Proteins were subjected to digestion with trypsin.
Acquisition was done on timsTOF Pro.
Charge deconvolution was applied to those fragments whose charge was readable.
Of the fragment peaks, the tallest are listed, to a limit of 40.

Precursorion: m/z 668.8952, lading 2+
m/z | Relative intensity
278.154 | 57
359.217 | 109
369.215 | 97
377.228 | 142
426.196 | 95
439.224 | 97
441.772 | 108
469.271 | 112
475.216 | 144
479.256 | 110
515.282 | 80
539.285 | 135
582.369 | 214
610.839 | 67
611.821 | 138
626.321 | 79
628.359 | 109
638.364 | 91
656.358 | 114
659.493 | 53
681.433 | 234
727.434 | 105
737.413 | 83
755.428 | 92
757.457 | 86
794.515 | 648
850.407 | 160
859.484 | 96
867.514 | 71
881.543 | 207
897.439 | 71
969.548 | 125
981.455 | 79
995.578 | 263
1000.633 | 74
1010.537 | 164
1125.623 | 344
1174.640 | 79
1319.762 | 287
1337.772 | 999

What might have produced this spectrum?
{"VLENSLVLK[hydroxyisobutyryl]VH": "90%"}

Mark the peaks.
439.224 b4-NH3, 469.271 y3, 582.369 y4, 610.839 y10-NH3²⁺, 656.358 b6, 681.433 y5, 727.434 a7, 737.413 b7-H2O, 755.428 b7, 794.515 y6, 881.543 y7, 995.578 y8

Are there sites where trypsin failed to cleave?
No site was missed.